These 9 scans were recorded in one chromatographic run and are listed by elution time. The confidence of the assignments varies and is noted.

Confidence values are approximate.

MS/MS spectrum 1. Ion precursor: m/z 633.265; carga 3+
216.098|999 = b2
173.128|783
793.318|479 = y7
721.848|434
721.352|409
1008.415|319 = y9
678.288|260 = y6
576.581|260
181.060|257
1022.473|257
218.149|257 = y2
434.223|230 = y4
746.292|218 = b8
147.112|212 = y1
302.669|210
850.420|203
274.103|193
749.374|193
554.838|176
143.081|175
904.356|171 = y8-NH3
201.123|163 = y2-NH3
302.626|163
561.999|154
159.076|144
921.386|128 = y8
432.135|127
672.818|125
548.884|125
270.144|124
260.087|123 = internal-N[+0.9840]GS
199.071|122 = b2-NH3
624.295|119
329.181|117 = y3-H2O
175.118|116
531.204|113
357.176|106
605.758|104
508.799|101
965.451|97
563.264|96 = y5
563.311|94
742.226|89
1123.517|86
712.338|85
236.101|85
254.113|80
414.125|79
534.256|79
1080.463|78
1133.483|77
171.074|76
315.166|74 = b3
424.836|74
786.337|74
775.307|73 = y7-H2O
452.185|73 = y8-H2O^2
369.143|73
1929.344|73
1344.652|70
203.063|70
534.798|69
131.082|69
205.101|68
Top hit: SQVN[+0.9840]GSGDAASQDDESEAK selected as M+2
Estimated confidence: 90%
Calculated mass: 1894.7664 Da
Residues the ladder does not order: S1-Q2, N4-D8, S16-E17

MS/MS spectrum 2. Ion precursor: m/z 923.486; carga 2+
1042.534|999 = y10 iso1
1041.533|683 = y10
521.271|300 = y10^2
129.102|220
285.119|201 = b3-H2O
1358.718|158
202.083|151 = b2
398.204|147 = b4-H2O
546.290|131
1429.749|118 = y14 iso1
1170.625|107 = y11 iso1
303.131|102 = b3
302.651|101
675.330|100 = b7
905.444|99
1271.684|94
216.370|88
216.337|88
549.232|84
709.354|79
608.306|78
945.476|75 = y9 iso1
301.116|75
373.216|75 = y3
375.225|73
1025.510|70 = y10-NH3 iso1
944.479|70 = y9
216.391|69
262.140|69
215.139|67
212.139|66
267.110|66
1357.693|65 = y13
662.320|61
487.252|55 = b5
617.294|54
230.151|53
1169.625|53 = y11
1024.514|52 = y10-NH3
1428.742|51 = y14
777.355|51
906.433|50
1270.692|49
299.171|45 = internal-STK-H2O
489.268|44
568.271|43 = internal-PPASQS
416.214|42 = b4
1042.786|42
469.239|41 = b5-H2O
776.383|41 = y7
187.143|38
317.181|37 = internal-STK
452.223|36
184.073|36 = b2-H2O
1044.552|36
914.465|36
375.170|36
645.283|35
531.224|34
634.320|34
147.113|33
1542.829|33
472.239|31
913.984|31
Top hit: NSTLASTKPPASQSTPTR selected as M+2
Estimated confidence: 99%
Calculated mass: 1842.9436 Da
Residues the ladder does not order: N1-S2, S6-T7, P10-A11, S12-T15, P16-R18

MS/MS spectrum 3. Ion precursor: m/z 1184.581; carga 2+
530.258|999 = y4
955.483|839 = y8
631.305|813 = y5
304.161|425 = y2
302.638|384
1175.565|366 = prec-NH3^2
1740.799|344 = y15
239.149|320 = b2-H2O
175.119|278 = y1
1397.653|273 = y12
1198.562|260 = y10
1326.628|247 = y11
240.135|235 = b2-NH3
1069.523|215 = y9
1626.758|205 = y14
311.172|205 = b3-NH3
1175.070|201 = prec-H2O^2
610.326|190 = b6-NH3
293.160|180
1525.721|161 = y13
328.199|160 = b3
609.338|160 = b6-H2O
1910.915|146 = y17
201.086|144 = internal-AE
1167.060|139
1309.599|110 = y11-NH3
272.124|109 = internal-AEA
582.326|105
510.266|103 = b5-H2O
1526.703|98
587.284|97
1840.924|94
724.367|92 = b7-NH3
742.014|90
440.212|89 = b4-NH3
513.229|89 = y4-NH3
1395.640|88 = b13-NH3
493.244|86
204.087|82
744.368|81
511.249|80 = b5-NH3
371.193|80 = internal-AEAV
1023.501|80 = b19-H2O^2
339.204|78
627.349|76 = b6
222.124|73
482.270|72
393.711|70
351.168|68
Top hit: QKAEAVNTQAQENPNITPEER selected as M+1
Estimated confidence: 99%
Calculated mass: 2366.1462 Da
Residues the ladder does not order: Q1-A3, A5-V6, P14-I16, P18-E19

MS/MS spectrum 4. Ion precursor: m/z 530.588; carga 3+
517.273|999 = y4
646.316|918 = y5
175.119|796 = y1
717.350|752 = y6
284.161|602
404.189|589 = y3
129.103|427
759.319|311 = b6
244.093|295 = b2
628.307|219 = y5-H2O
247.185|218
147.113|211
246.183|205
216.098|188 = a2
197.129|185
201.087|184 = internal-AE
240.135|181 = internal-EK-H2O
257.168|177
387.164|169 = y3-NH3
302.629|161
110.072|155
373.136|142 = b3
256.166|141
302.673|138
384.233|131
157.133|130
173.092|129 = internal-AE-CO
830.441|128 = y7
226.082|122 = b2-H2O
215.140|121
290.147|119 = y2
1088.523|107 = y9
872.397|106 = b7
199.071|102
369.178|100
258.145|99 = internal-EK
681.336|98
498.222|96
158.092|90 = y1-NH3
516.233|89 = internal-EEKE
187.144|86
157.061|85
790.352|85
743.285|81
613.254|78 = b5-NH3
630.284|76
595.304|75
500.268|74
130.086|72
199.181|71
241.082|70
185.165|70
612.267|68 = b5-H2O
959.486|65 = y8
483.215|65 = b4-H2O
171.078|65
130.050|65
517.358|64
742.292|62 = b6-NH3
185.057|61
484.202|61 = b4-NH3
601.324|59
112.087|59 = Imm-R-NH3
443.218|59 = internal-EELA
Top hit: NEEKEELAELNDR selected as M+1
Estimated confidence: 99%
Calculated mass: 1587.7376 Da
Residues the ladder does not order: N1-E2

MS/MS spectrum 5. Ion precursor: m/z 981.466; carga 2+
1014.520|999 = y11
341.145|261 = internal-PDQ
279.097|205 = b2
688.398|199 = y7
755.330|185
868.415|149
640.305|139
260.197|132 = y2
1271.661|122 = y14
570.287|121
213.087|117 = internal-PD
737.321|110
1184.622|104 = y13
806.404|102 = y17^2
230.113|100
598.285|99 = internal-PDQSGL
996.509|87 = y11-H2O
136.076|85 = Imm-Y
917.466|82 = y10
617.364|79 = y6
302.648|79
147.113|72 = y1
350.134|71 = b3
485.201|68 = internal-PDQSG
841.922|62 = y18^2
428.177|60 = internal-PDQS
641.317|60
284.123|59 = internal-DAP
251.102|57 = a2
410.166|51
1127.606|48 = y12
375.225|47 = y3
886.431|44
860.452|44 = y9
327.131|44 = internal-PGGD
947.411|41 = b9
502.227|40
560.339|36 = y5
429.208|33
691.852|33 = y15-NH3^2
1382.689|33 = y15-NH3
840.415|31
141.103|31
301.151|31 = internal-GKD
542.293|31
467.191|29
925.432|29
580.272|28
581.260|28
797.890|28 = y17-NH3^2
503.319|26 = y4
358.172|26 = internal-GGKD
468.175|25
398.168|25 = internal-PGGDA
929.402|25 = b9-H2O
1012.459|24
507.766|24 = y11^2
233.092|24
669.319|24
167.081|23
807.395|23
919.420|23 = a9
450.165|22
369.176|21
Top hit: YDAPDQSGLPGGDAGGKDIK selected as M+1
Estimated confidence: 99%
Calculated mass: 1959.9174 Da
Residues the ladder does not order: Y1-D2, P4-Q6, G12-D13

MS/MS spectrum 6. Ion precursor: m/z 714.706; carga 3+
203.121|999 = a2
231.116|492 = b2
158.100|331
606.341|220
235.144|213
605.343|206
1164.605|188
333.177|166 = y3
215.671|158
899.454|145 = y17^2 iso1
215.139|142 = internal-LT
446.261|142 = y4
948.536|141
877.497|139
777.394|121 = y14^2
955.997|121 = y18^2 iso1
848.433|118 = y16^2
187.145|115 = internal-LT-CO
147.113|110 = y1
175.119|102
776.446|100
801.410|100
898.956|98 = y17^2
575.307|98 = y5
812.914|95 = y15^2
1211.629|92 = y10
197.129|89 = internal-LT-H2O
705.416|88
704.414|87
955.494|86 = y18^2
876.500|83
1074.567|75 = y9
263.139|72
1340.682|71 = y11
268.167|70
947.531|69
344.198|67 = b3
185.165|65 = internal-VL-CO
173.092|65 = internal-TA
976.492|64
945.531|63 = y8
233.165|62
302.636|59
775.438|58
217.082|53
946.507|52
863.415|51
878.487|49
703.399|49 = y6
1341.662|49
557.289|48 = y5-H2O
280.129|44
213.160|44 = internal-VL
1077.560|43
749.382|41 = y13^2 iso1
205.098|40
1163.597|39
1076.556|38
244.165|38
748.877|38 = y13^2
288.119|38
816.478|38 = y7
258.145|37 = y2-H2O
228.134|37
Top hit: MVLTAAGGVEHEELKELGEK selected as M+2
Estimated confidence: 99%
Calculated mass: 2139.0882 Da
Residues the ladder does not order: M1-V2, G8-V9, G18-E19

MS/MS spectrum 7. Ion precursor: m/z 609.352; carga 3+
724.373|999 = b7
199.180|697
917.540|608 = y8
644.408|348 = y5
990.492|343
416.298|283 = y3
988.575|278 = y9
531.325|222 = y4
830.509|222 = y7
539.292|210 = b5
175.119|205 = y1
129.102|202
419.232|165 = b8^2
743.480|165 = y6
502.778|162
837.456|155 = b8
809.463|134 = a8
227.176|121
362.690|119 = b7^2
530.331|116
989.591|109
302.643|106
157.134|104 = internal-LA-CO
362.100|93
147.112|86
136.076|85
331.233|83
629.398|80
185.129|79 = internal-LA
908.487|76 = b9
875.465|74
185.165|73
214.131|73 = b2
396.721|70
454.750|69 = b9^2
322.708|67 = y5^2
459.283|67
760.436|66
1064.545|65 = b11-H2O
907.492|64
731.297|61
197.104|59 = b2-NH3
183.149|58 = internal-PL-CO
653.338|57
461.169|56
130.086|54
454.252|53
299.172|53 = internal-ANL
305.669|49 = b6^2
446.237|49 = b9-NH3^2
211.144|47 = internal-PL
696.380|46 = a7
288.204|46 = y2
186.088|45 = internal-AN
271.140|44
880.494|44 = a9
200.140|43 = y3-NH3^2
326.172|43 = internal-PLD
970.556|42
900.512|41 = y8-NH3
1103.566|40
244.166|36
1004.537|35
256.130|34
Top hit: GRPLDANLASSVLDKLR selected as M+1
Estimated confidence: 90%
Calculated mass: 1824.0217 Da
Residues the ladder does not order: G1-R2, P3-D5

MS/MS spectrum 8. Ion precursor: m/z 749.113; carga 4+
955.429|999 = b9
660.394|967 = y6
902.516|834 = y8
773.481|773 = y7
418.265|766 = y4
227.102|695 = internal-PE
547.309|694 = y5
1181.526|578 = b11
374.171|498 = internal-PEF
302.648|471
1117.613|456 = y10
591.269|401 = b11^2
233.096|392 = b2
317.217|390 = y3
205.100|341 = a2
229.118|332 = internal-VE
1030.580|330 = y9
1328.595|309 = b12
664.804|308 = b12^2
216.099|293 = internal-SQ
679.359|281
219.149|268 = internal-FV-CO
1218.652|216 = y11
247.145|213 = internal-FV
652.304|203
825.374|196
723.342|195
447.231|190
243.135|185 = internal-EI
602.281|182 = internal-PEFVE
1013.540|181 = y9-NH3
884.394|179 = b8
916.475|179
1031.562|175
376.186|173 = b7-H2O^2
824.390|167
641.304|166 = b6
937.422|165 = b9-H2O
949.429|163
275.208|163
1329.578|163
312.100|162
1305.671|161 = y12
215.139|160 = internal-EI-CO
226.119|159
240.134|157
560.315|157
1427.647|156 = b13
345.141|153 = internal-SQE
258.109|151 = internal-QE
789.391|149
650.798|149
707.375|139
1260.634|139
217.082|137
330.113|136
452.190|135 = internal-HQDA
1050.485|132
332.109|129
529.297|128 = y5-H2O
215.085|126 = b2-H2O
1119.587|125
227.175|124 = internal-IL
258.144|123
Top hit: MTASIHQDAPEFVEMSTSQEILETGIK selected as M+1
Estimated confidence: 99%
Calculated mass: 2991.4205 Da
Residues the ladder does not order: M1-T2, A3-H6, Q7-D8, P10-E11, E14-M15, G25-K27

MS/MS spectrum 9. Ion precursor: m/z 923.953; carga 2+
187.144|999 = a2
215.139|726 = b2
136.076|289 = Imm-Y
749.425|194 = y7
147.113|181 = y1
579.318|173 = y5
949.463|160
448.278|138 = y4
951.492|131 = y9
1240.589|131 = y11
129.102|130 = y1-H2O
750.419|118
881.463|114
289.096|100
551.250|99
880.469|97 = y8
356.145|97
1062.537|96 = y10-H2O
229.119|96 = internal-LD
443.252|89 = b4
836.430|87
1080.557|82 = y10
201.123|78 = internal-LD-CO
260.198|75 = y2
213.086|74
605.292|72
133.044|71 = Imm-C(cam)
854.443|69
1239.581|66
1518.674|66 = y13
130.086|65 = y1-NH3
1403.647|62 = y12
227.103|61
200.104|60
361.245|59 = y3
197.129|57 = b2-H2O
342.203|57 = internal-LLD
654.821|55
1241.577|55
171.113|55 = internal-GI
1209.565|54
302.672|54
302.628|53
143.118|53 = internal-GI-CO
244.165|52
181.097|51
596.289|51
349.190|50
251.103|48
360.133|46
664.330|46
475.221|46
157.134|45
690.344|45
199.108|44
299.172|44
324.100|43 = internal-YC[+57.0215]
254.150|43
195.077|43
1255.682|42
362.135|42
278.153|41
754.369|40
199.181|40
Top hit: TLLDYC[+57.0215]Q[+0.9840]AMGIMSTLK selected as M+1
Estimated confidence: 50%
Alternative assignments: TLLDYC[+57.0215]QAMGIMSTLK selected as M+2, probability 40%

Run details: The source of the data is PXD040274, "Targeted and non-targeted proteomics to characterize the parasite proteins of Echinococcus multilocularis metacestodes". The sample analysed here came from Echinococcus multilocularis. Vesicle tissue lysed in 8 M urea, reduced, alkylated, short SDS-PAGE, lane cut into five slices, in-gel trypsin digestion; nanoLC C18 40-min gradient on Q Exactive, data-dependent top-10 label-free acquisition. Recorded for this sample: material: metacestode vesicle tissue; method: nanoLC C18, Q Exactive, data-dependent label-free. Digested with trypsin. The data were collected using HCD fragmentation.